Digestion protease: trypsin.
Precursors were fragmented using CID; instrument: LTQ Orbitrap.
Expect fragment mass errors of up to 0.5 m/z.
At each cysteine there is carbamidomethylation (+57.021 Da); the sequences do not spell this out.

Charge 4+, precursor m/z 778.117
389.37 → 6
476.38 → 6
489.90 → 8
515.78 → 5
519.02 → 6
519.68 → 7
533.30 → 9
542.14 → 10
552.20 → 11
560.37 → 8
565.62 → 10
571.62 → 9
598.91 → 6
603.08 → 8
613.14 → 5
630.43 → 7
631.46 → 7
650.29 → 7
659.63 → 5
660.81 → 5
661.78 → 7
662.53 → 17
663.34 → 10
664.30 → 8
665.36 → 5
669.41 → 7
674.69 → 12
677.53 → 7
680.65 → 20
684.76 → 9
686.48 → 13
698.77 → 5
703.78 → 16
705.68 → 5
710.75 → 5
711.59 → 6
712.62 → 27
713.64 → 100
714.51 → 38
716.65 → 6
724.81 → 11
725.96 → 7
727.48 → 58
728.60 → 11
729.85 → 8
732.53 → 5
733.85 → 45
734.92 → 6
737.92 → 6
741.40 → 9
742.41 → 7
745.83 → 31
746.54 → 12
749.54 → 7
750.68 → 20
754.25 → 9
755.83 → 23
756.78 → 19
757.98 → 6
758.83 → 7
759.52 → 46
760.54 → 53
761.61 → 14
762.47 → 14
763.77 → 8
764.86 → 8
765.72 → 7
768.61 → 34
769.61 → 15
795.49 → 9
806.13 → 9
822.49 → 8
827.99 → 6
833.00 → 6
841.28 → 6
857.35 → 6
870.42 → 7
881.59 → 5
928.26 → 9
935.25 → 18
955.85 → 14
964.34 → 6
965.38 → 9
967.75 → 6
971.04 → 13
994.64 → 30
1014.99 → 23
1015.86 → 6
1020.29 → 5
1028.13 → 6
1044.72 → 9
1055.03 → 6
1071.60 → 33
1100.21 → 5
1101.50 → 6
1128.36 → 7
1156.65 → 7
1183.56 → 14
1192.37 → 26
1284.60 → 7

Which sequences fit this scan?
{"KAENKPNSVICEEICHECLAPPAEEGK": 0.99}

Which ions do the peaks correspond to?
533.30 [y5]; 630.43 [y6]; 680.65 [b17^3+]; 727.48 [y7]; 728.60 [y7 iso1]; 733.85 [b18^3+]; 749.54 [y13^2+]; 750.68 [b13^2+]; 806.13 [y14^2+]; 870.42 [y15^2+]; 935.25 [y16^2+]; 955.85 [b16^2+]; 971.04 [y25^3+]; 994.64 [y26^3+]; 1014.99 [y17^2+]; 1071.60 [y10 or y18^2+]; 1100.21 [b18^2+]; 1192.37 [b20^2+]

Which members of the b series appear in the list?
b13, b16, b17, b18 and b20.

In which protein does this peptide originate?
protein-serine/threonine phosphatase (Tb05.30H13.1000, Q57V97), residues 380 to 406.

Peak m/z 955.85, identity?
For m/z 955.85, the assignment is b16^2+: the first 16 residues (KAENKPNSVICEEICH), charge 2+.

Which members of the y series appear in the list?
y5, y6, y7, y13, y14, y15, y16, y17, y25 and y26.